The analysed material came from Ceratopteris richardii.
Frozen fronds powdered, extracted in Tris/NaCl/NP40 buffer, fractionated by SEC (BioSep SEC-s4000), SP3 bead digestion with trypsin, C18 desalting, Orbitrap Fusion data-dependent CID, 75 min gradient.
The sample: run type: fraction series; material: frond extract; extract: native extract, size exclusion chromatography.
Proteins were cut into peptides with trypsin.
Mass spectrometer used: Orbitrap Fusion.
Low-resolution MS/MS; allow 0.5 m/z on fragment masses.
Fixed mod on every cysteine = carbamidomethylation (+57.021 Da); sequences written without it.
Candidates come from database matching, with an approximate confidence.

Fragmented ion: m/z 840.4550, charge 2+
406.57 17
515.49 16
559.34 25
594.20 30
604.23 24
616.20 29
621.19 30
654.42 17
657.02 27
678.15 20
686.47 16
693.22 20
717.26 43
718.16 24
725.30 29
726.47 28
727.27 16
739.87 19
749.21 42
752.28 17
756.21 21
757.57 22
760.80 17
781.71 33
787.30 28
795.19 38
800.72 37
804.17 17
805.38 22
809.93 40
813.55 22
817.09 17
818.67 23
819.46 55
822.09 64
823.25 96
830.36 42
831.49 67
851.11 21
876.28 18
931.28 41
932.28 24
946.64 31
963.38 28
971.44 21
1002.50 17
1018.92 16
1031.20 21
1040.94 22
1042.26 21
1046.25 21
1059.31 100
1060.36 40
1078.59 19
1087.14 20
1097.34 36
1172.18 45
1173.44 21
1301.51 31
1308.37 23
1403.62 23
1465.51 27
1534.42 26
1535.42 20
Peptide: SQYEIQTLTGWLLK
Assignment confidence: 0.65
Alternatives: SQYELQTLTGWLLK 0.30
Neutral mass: 1678.895 Da
Identified fragments under the best match:
406.57 17 ?
515.49 16 ?
559.34 25 y(4)
594.20 30 ?
604.23 24 b(5)-NH3
616.20 29 y(5)
621.19 30 b(5)
654.42 17 ?
657.02 27 ?
678.15 20 ?
686.47 16 ?
693.22 20 ?
717.26 43 y(6)
718.16 24 y(6) iso1
725.30 29 ?
726.47 28 ?
727.27 16 ?
739.87 19 ?
749.21 42 b(6)
752.28 17 ?
756.21 21 ?
757.57 22 ?
760.80 17 ?
781.71 33 ?
787.30 28 ?
795.19 38 ?
800.72 37 ?
804.17 17 ?
805.38 22 ?
809.93 40 ?
813.55 22 ?
817.09 17 ?
818.67 23 ?
819.46 55 ?
822.09 64 ?
823.25 96 ?
830.36 42 y(7)
831.49 67 precursor-H2O 2+
851.11 21 ?
876.28 18 ?
931.28 41 y(8)
932.28 24 y(8) iso1
946.64 31 ?
963.38 28 b(8)
971.44 21 ?
1002.50 17 ?
1018.92 16 ?
1031.20 21 ?
1040.94 22 ?
1042.26 21 ?
1046.25 21 b(9)-H2O
1059.31 100 y(9)
1060.36 40 y(9) iso1
1078.59 19 ?
1087.14 20 ?
1097.34 36 ?
1172.18 45 ?
1173.44 21 ?
1301.51 31 y(11)
1308.37 23 ?
1403.62 23 b(12)-NH3
1465.51 27 ?
1534.42 26 ?
1535.42 20 ?